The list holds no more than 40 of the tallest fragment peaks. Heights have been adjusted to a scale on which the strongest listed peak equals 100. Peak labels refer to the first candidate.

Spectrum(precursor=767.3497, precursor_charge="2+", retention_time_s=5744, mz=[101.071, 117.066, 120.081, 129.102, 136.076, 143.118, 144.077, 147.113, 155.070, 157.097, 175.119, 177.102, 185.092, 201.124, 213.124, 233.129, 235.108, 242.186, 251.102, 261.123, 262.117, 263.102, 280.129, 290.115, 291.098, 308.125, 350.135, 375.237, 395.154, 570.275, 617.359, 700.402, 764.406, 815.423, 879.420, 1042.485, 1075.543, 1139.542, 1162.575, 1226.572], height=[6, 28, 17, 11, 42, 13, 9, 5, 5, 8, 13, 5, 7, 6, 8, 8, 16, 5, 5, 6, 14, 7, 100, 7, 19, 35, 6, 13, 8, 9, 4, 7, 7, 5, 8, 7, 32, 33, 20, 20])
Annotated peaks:
117.07 a1
136.08 imm(Y)
157.10 int. SP-28
175.12 y1
185.09 int. SP
201.12 int. SI
233.13 int. PY-28
251.10 int. YS
261.12 int. PY
280.13 a2
290.12 b2-18
308.13 b2
375.24 y3
395.15 b3
570.28 y9^2
617.36 y5
700.40 y6-64
764.41 y6
815.42 y7-64
879.42 y7
1042.49 y8
1075.54 y9-64
1139.54 y9
1162.58 y10-64
1226.57 y10
Candidate sequences: {"[+57.0215]-SYSPYDM[+15.9949]LESIR": "65%"}

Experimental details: The specimen is from Homo sapiens. The peptides come from proteins digested with trypsin. The spectra come from Q Exactive, and fragmentation was by HCD.